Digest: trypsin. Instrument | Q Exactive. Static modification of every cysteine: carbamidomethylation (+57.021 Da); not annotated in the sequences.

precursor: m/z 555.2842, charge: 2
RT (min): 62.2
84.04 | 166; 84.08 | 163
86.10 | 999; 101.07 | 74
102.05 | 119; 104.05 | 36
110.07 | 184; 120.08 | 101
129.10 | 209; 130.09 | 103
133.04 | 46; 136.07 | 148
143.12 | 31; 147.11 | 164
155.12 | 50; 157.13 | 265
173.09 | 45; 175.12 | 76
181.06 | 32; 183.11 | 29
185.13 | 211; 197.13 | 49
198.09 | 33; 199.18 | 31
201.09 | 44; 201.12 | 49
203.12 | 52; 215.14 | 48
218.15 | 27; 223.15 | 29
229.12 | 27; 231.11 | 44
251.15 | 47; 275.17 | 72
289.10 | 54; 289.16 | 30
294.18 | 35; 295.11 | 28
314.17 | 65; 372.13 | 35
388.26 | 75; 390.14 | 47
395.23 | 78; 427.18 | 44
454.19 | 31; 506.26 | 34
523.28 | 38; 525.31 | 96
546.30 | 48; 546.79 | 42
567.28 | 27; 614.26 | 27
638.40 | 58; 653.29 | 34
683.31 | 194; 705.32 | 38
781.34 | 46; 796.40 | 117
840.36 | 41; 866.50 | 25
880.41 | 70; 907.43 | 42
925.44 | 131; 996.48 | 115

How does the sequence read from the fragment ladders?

In neutral form, the 2+ precursor at m/z 555.2842 has a mass of 1108.554 Da.

Here is the y series, read from the C-terminus and starting from water plus a proton (19.018):
y1 147.11: +128.09 = K
y2 294.18: +147.07 = F
y3 395.23: +101.05 = T
y4 523.28: +128.05 = Q
y5 683.31: +160.03 = C(+57.02)
y6 796.40: +113.09 = L/I
y7 925.44: +129.04 = E
y8 996.48: +71.04 = A
What remains between the final y ion and the whole peptide (MH+)? 113.08 = L/I

Start at 1.007 (a proton) and follow the b series from the N-terminus:
b2 185.13: +184.12 = maybe A + L/I; order not shown
b3 314.17: +129.04 = E

The spectrum matches LAEICQTFK, whose calculated mass is 1108.559 Da. Telling L from I takes more than these masses.

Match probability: 0.99
Labelled peaks:
imm. E-H2O: 84.04
imm. K-NH3: 84.08
imm. L/I: 86.10
imm. Q: 101.07
imm. E: 102.05
imm. F: 120.08
y1-H2O+: 129.10
y1-NH3+: 130.09
imm. C(cam): 133.04
y1+: 147.11
a2+: 157.13
internal AE-CO: 173.09
b2+: 185.13
internal AE: 201.09
internal CQ: 289.10
y2+: 294.18
b3+: 314.17
internal CQT-H2O: 372.13
internal CQT: 390.14
y3+: 395.23
y4-NH3+: 506.26
y4+: 523.28
y5+: 683.31
y6+: 796.40
y7-H2O+: 907.43
y7+: 925.44
y8+: 996.48